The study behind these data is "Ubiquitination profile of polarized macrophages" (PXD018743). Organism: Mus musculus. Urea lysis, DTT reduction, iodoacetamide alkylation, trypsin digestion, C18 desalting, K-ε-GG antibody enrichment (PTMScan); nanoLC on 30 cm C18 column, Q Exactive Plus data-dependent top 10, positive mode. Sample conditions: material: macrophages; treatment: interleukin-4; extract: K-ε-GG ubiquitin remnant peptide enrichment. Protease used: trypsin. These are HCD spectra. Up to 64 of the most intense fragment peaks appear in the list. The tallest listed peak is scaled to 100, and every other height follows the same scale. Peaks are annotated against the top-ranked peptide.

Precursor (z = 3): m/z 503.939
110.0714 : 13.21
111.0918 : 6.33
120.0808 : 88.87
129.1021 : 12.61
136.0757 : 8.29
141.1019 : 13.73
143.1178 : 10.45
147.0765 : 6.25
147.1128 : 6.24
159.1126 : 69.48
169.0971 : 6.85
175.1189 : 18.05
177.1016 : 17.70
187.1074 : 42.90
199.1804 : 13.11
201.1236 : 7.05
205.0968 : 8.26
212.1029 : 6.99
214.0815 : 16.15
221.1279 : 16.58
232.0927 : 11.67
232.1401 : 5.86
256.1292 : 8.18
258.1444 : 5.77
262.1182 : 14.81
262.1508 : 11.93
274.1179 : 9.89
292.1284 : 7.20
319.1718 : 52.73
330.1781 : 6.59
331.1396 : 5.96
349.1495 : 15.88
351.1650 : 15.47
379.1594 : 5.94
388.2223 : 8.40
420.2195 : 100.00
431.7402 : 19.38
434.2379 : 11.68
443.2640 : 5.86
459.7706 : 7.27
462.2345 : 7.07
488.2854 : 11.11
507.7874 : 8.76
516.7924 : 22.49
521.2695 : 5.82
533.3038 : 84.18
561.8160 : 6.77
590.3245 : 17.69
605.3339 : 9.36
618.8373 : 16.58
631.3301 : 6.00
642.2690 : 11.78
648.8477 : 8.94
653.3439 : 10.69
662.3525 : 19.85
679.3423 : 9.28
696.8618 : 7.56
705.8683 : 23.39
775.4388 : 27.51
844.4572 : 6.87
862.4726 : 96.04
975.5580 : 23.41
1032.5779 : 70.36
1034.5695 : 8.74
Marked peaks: 175.1189 = y1, 262.1508 = y2, 319.1718 = y3, 420.2195 = y4, 533.3038 = y5, 775.4388 = y6, 388.2223 = y6 2+, 862.4726 = y7, 431.7402 = y7 2+, 975.5580 = y8, 488.2854 = y8 2+, 1032.5779 = y9, 516.7924 = y9 2+, 590.3245 = y10 2+, 618.8373 = y11 2+, 662.3525 = y12 2+, 705.8683 = y13 2+, 187.1074 = b2, 844.4572 = y7-H2O, 507.7874 = y9-H2O 2+, 653.3439 = y12-H2O 2+, 696.8618 = y13-H2O 2+, 169.0971 = b2-H2O, 256.1292 = b3-H2O, 159.1126 = a2, 177.1016 = int(GF-CO), 201.1236 = int(LS), 205.0968 = int(GF), 214.0815 = int(SSG-H2O), 232.0927 = int(SSG), 258.1444 = int(GLS), 262.1182 = int(GFG), 274.1179 = int(SGF-H2O), 292.1284 = int(SGF), 330.1781 = int(SK(gg)), 349.1495 = int(SGFG), 379.1594 = int(SSGF), 443.2640 = int(LSK(gg)), 120.0808 = imm. F
Best match: VSSGFGLSK(gg)LTGSR (99%)
PTMs: a diglycine remnant of ubiquitin on K9
Calculated mass: 1508.7947 Da
Explained intensity: 81%
Protein: WD repeat and FYVE domain-containing protein 3 (Wdfy3, Q6VNB8)
Protein's organism: Mus musculus
Precursor neutral mass: 1508.795 Da
Residues whose order the peaks leave open: none